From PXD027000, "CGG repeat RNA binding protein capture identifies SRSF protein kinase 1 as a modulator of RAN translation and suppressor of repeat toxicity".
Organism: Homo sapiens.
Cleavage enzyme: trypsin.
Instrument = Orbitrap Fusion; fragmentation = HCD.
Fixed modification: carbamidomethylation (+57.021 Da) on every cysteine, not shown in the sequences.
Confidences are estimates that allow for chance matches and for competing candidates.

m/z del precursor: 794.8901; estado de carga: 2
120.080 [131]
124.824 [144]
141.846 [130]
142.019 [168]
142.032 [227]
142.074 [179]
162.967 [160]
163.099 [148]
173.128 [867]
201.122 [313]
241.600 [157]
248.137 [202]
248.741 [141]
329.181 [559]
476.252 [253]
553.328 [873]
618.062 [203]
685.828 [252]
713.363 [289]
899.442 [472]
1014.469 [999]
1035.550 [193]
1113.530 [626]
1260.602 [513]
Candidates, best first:
#1 SIQFVDWCPTGFK(+4.03), probability 0.99
Elemental formula: C74H101[2H]4N17O20S
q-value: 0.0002
Neutral mass: 1587.766 Da
Residues the ladder does not order: S1-I2, P9-K13
Explained peaks:
- y8, 1014.469
- y5, 553.328
- a2, 173.128
- y9, 1113.530
- b3, 329.181
- y10, 1260.602
- y7, 899.442
- b2, 201.122
- y6, 713.363
- b4, 476.252
- y11-H2O++, 685.828
- imm F, 120.080